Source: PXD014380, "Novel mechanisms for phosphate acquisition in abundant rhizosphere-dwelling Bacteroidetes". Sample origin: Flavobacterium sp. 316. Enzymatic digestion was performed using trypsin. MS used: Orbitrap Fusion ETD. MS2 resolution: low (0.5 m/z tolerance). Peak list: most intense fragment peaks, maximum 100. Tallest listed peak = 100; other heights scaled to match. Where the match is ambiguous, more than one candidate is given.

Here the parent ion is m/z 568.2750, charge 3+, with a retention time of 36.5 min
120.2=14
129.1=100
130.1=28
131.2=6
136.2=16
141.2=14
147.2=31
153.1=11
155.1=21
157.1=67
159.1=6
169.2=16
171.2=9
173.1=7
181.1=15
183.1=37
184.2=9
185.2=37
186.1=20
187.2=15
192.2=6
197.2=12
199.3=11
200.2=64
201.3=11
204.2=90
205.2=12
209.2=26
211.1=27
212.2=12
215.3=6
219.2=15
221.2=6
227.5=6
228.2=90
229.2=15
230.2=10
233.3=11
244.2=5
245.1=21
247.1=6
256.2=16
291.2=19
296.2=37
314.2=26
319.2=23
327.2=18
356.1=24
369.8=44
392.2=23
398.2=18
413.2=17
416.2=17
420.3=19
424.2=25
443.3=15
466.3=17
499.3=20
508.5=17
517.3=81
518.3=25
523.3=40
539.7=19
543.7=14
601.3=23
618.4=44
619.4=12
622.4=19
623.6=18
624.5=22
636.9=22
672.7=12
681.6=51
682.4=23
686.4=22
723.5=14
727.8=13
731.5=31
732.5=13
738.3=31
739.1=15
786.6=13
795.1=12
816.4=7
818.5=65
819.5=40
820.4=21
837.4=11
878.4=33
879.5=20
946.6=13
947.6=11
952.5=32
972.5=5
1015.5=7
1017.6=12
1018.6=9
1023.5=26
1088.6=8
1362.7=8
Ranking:
#1 SPM[Oxidation]VADAHFITPTDGK, 0.98
Formula: C74H115N19O25S | Calculated mass: 1701.8032 Da | Error: -0.0 ppm | Matched intensity: 36% | Bonds covered: 12 of 15 | From protein: Endonuclease I (NU08_0390, A0A444W582) | Neutral mass: 1701.803 Da | Specificity: one end was not made by the enzyme
Identified fragments: {"y1": 147.2, "y2": 204.2, "y3": 319.2, "y4": 420.3, "y5": 517.3, "y6": 618.4, "y7": 731.5, "y8": 878.4, "y9": 1015.5, "y9 2+": 508.5, "y12 2+": 636.9, "y13 2+": 686.4, "b2": 185.2, "b9": 972.5, "y1-H2O": 129.1, "b3-H2O": 314.2, "a2": 157.1, "b8 2+ or b4-H2O": 413.2, "y5-H2O or y9-H2O 2+": 499.3, "b10 2+ or y10 2+": 543.7, "y11 2+ or y6-NH3": 601.3, "F immonium": 120.2, "y5 isotope": 518.3, "y6 isotope": 619.4, "y7 isotope": 732.5, "y8 isotope": 879.5}